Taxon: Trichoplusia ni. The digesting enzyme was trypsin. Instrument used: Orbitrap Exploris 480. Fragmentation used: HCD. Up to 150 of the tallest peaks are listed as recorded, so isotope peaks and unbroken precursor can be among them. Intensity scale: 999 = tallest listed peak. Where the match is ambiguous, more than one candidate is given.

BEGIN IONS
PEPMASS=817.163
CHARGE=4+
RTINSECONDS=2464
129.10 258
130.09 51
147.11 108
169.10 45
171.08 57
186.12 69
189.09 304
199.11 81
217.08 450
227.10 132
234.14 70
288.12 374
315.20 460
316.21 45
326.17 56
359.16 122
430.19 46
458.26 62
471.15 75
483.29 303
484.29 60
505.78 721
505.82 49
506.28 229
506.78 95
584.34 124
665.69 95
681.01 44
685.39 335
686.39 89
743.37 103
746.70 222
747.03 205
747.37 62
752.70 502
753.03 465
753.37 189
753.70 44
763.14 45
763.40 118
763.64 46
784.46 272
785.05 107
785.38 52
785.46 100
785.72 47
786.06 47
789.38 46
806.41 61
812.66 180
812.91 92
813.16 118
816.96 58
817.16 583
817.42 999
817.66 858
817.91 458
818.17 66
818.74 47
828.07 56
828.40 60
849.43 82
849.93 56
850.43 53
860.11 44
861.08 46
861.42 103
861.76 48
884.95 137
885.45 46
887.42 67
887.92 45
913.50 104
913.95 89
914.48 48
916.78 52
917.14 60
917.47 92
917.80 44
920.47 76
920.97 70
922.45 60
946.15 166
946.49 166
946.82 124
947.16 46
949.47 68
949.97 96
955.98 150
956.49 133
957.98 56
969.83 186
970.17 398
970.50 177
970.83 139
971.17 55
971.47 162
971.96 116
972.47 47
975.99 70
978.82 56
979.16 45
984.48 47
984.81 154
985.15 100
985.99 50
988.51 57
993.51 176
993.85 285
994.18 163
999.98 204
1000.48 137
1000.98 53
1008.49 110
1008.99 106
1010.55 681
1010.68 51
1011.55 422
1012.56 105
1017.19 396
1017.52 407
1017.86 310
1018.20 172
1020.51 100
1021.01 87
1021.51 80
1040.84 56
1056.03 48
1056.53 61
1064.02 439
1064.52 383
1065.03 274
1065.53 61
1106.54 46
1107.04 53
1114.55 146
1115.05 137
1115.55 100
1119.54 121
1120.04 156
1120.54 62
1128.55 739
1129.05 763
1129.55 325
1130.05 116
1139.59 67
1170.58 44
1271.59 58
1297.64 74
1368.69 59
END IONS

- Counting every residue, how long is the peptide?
  Residues: 33.

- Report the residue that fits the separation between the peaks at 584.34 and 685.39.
  Difference 101.05, in line with threonine (T) (residue mass 101.05).

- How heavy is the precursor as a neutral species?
  Neutral mass = 4 × (m/z − 1.00728) = 3264.623 Da.

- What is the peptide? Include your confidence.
  1. SEAAASATPAREESRASTPAGKEPEVTTPAPAK (prob. 99%)

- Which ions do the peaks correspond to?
  129.10 y1-H2O; 130.09 y1-NH3; 147.11 y1; 169.10 int. PA; 186.12 int. GK; 189.09 a2; 199.11 int. TP; 217.08 b2; 227.10 int. EP; 288.12 b3; 315.20 y3; 316.21 y3+i; 326.17 int. PEV; 359.16 b4; 430.19 b5; 483.29 y5; 484.29 y5+i; 505.78 y10^2; 506.28 y10^2+i; 506.78 y10^2+2i; 584.34 y6; 665.69 y20^3; 685.39 y7; 686.39 y7+i; 752.70 b23^3; 753.03 b23^3+i; 753.37 b23^3+2i; 753.70 b23^3+3i; 763.14 y31^4; 763.40 y31^4+i; 763.64 y31^4+2i; 784.46 y8; 785.05 b24^3; 785.38 b24^3+i; 785.46 y8+i; 785.72 b24^3+2i; 786.06 b24^3+3i; 812.66 prec-H2O^4; 812.91 prec-H2O^4+i; 813.16 prec-H2O^4+2i; 817.16 prec^4; 828.07 b25^3; 828.40 b25^3+i; 861.08 b26^3; 861.42 b26^3+i; 861.76 b26^3+2i; 887.42 b18^2; 887.92 b18^2+i; 913.50 y9; 917.14 y27^3; 917.47 y27^3+i; 917.80 y27^3+2i; 946.15 y28^3; 946.49 y28^3+i; 946.82 y28^3+2i; 947.16 y28^3+3i; 969.83 y29^3; 970.17 y29^3+i; 970.50 y29^3+2i; 970.83 y29^3+3i; 971.47 b20^2; 971.96 b20^2+i; 972.47 b20^2+2i; 984.48 b30^3; 984.81 b30^3+i; 985.15 b30^3+2i; 993.51 y30^3; 993.85 y30^3+i; 994.18 y30^3+2i; 999.98 b21^2; 1000.48 b21^2+i; 1000.98 b21^2+2i; 1010.55 y10; 1011.55 y10+i; 1012.56 y10+2i; 1017.19 y31^3; 1017.52 y31^3+i; 1017.86 y31^3+2i; 1018.20 y31^3+3i; 1064.02 b22^2; 1064.52 b22^2+i; 1065.03 b22^2+2i; 1065.53 b22^2+3i; 1119.54 b23-H2O^2; 1120.04 b23-H2O^2+i; 1120.54 b23-H2O^2+2i; 1128.55 b23^2; 1129.05 b23^2+i; 1129.55 b23^2+2i; 1130.05 b23^2+3i; 1139.59 y11; 1271.59 b13